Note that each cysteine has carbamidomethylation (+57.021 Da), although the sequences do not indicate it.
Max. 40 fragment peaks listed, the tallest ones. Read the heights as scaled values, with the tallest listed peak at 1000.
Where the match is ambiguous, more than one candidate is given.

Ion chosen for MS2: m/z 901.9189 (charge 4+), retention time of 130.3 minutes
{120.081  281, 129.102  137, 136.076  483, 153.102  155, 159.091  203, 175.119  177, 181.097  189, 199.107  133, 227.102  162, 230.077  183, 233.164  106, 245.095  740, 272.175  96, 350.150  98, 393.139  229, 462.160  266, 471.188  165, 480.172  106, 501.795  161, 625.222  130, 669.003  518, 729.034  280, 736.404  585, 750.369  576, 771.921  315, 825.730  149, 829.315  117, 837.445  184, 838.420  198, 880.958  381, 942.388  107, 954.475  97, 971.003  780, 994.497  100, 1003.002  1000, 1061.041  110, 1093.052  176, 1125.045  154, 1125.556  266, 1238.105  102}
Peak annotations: 175.119: y1, 501.795: y8^2, 736.404: y13^2, 771.921: y14^2, 837.445: y15^2, 880.958: y16^2, 954.475: y17^2, 1003.002: y18^2, 669.003: y18^3, 1125.045: y20^2, 750.369: y20^3, 825.730: y22^3, 230.077: b2, 393.139: b3, 480.172: b4, 829.315: b6, 971.003: y18-CH4SO^2, 994.497: y18-NH3^2, 1093.052: y20-CH4SO^2, 462.160: b4-H2O, 625.222: b5-H2O, 181.097: int TP-H2O, 199.107: int TP, 227.102: int PE, 245.095: int PM[Oxidation], 350.150: int YW, 471.188: int PEPM[Oxidation], 120.081: F immonium, 136.076: Y immonium, 159.091: W immonium
Peptide: NDYSYWLSTPEPM[Oxidation]PM[Oxidation]SMAPISGDNIRPFISR 0.98
Mods: oxidation on M13 and oxidation on M15; Precursor error: -0.2 ppm; Intensity explained: 85%; Bond coverage: 14 of 30

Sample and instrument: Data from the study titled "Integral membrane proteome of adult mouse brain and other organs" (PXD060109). The material is from Mus musculus. Recorded for this sample: genotype: wild type; material: lung; extract: integral membrane fraction (carbonate-extracted); time: adult. The proteins had been digested by trypsin.